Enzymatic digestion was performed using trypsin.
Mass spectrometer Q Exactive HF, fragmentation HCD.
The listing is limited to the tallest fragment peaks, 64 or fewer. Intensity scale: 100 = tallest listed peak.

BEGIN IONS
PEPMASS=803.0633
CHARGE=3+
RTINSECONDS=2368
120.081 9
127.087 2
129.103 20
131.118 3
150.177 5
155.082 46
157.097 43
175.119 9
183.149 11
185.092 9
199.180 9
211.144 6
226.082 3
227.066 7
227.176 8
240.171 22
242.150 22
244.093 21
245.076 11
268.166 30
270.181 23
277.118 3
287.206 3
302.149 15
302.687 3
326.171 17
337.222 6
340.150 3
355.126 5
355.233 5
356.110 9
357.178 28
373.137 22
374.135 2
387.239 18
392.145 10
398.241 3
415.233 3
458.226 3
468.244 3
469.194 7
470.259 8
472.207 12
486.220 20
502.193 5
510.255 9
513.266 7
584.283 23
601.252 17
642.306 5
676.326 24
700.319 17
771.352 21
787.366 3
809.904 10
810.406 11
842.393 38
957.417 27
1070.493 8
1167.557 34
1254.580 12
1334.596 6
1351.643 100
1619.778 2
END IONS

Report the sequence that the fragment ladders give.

A neutral mass of 2406.168 Da follows from the precursor at m/z 803.0633 with charge 3+.

Take water plus a proton (19.018) as the start and read the y series from the C-terminus:
y1 175.119: +156.101 = R
y3 472.207: +297.088 = possibly C(+57.02) + H
y4 601.252: +129.045 = E
y5 700.319: +99.067 = V
y6 771.352: +71.033 = A
y7 842.393: +71.041 = A
y8 957.417: +115.024 = D
y9 1070.493: +113.076 = L/I
y10 1167.557: +97.064 = P
y11 1254.580: +87.023 = S
y12 1351.643: +97.063 = P
MH+ - last y ion: 1055.53 = a stretch of undetermined residues

b series, read from the N-terminus, starting from a proton (1.007):
b? 157.097: +156.090 = possibly R, or G + V
b? 270.181: +113.084 = L/I
b? 398.241: +128.060 = Q
b? 513.266: +115.025 = D
b? 642.306: +129.040 = E

Joining the ladders at b 642.306 and y 1351.643: 414.23 = a stretch of undetermined residues

Reading, N- to C-terminus: <gap 156.090>LQDE<gap 414.23>PSPLDAAVE<gap 297.088>R (unresolved stretches are given as masses). Any L could be I.

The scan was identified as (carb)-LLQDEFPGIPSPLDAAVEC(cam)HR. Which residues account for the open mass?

The gap of 156.090 is (carb)-L, calculated 156.090.
The gap of 414.23 is FPGI, calculated 414.227.
The gap of 297.088 is C(cam)H, calculated 297.090.
Whole peptide: calculated 2406.164 Da, measured 2406.168.

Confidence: high, 90%
Peak identities: y(1) = 175.12 | y(3) = 472.21 | y(4) = 601.25 | y(5) = 700.32 | y(6) = 771.35 | y(7) = 842.39 | y(8) = 957.42 | y(9) = 1070.49 | y(10) = 1167.56 | y(10)²⁺ = 584.28 | y(11) = 1254.58 | y(12) = 1351.64 | y(12)²⁺ = 676.33 | y(15)²⁺ = 809.90 | b(1) = 157.10 | b(2) = 270.18 | b(3) = 398.24 | b(4) = 513.27 | b(5) = 642.31 | b(15)-NH3 = 1619.78 | a(1) = 129.10 | internal PG-CO = 127.09 | internal PG = 155.08 | internal IP-CO = 183.15 | internal PS = 185.09 | internal IP = 211.14 | internal DE-H2O = 227.07 | internal LQ = 242.15 | internal QD = 244.09 | internal DE = 245.08 | internal PGI = 268.17 | internal EF = 277.12 | internal FPG = 302.15 | internal PLD = 326.17 | internal QDE-H2O = 355.13 | internal LQD = 357.18 | internal QDE = 373.14 | internal DEF-H2O = 374.14 | internal DEF = 392.15 | internal FPGI = 415.23 | internal PLDAA = 468.24 | internal LQDE = 486.22 | internal PSPLD = 510.26 | immonium F = 120.08 | y(15)²⁺ isotope = 810.41